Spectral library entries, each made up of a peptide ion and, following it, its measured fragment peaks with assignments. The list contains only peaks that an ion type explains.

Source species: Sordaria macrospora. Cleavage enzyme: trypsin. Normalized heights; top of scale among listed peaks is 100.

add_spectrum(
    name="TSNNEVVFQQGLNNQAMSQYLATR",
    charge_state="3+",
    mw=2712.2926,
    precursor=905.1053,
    mz=[189.087,226.082,228.134,229.092,244.092,257.125,276.134,276.166,314.148,340.124,343.159,347.203,357.152,358.137,400.148,417.173,445.168,457.202,460.288,461.213,528.205,529.193,546.219,623.350,627.271,628.259,645.284,726.342,727.325,744.352,751.416,838.441,873.417,874.395,903.431,969.480,1001.466,1002.446,1019.482,1040.517,1151.552,1168.569,1282.620,1396.663,1509.733],
    intensity=[2,2,3,6,5,7,8,14,3,3,8,36,3,8,3,7,5,3,18,3,5,17,18,27,8,14,17,6,13,14,24,92,3,4,9,96,2,3,3,100,5,22,28,48,5],
    assignment=["b2","internal NE-18","internal LN","internal NN","internal NE","internal QQ","internal FQ","y2","internal QQG","internal NNE-18","internal NEV","y3","internal NNQ","internal NNE","b4-17","b4","internal SNNE","internal NNEV","y4","internal FQQG","b5-18","b5-17","b5","y5","b6-18","b6-17","b6","b7-18","b7-17","b7","y6","y7","b8-18","b8-17","y16-17(2+)","y8","b9-18","b9-17","b9","y9","y10-17","y10","y11","y12","y13"]
)
Match confidence: 0.99

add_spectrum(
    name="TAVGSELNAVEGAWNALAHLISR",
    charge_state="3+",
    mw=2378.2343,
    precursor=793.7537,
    mz=[186.086,228.134,256.093,262.151,272.162,274.102,375.236,488.314,625.378,696.414,809.501,880.533,994.567,1180.642,1308.704,1420.721,1437.748],
    intensity=[12,12,12,22,8,7,26,30,50,62,45,27,72,61,95,13,100],
    assignment=["internal NA","internal LN","internal GSE-18","y2","b3","internal GSE","y3","y4","y5","y6","y7","y8","y9","y10","y12","y13-17","y13"]
)
Match confidence: 0.99